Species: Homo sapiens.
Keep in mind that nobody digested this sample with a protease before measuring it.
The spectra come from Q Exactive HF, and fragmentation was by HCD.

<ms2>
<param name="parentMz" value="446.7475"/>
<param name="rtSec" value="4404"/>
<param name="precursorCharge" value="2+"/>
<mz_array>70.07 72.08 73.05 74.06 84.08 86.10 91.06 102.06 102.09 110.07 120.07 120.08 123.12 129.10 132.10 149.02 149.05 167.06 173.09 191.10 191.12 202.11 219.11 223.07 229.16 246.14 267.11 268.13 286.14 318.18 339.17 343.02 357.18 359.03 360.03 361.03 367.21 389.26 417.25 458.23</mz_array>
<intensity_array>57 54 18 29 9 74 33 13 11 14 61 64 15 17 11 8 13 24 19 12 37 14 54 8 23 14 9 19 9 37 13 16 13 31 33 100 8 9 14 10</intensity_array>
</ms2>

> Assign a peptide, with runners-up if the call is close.
1. FAVVPSTAT, probability 99%

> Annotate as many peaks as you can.
* 120.08 = imm. F
* 120.07 = y_1
* 70.07 = imm. P
* 72.08 = imm. V
* 219.11 = b_2
* 318.18 = b_3
* 191.12 = a_2
* 74.06 = imm. T
* 173.09 = y_2-H2O
* 268.13 = int. PST-H2O
* 417.25 = b_4
* 102.06 = y_1-H2O
* 357.18 = int. PSTA
* 191.10 = y_2
* 458.23 = y_5-H2O
* 389.26 = a_4
* 286.14 = int. PST

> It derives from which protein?
Calsyntenin-1 (CLSTN1, O94985), residues 853 to 861.

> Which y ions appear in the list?
y1 and y2.

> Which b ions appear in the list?
b2, b3 and b4.